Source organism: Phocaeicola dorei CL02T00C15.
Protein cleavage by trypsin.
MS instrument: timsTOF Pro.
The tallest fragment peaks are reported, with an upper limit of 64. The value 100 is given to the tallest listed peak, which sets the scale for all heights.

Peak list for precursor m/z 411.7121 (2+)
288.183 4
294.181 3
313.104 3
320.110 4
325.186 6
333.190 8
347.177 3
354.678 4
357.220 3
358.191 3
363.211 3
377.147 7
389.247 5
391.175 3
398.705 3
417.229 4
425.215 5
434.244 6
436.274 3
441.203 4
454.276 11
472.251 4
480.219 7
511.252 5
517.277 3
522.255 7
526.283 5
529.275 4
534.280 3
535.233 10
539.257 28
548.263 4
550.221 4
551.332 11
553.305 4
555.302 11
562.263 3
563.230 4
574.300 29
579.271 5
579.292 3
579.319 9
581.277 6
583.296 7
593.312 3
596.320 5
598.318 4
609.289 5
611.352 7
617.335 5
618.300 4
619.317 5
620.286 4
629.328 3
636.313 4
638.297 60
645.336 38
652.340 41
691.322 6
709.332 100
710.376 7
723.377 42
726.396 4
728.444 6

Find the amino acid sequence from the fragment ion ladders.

The uncharged mass of the precursor at m/z 411.7121 (2+) is 821.410 Da.

The y-ion series, read from the C-terminus, with a start of 19.018 (water plus a proton):
y2 333.190: +314.172 = a gap, perhaps K + W
y3 434.244: +101.054 = T
y4 581.277: +147.033 = M(+15.99)
y5 638.297: +57.020 = G
y6 709.332: +71.035 = A
From the end of the y ladder to the whole peptide (MH+): 113.08 = L/I

Result: LAGM[Oxidation]T(314.172 Da), incomplete where a mass is shown. Mass does not tell L from I, so L stands for either.

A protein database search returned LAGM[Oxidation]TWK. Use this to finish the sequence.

- WK: calculated 314.174, observed 314.172
Whole peptide: calculated 821.411 Da, measured 821.410.

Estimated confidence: very high, 98%
Peak identities:
  325.19 b4-CH4SO
  333.19 y2
  377.15 int. AGM[Oxidation]T
  434.24 y3
  517.28 y4-CH4SO
  574.30 y5-CH4SO
  581.28 y4
  620.29 y5-H2O
  638.30 y5
  645.34 y6-CH4SO
  691.32 y6-H2O
  709.33 y6
Likely interfering peptide: VALNSYR, charge 2, m/z 411.73; its peaks: y3 425.22, y4 539.26, y5 652.34, y6 723.38